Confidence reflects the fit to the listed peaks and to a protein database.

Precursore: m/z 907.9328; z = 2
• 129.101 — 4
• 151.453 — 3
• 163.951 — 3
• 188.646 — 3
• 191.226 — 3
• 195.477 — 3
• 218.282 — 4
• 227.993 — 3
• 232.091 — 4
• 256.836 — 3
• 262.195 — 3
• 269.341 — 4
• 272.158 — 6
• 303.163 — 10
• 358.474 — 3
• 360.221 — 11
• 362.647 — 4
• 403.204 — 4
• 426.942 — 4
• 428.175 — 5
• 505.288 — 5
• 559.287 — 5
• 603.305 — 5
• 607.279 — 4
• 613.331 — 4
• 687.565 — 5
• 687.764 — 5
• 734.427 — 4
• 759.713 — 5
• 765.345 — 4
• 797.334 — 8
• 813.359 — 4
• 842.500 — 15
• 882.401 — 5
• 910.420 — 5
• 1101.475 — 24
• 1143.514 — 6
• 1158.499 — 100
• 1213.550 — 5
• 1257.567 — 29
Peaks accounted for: 360.221 = y3 +NVK, 603.305 = y6 +AGD, 1101.475 = y10, 1158.499 = y11 +G, 1257.567 = y12 +V, 232.091 = b3 +SSG, 129.101 = y1-18, 428.175 = b5-17
Top hit: SSGVNLVGGYYDAGDNVK [strong, 90%]
Modified residues: none | Monoisotopic mass: 1813.8483 Da | Error: +1.5 ppm | Share of listed intensity explained: 54% | Bond coverage: 6 of 17 | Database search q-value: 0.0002 | Measured neutral mass: 1813.851 Da | Stretches of unproven order: S1-G3, V4-L6, G9-D12, A13-D15, N16-K18

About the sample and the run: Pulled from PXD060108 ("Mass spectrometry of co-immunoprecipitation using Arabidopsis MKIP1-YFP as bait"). The sample material stems from Arabidopsis thaliana. Conditions of this sample: strain: Col-0; extract: anti-YFP co-immunoprecipitate. Proteolytic enzyme: trypsin. The mass spectrometer was Q Exactive. Peaks come from MaxQuant's processed lists, in which most multiply charged fragments are given as 1+.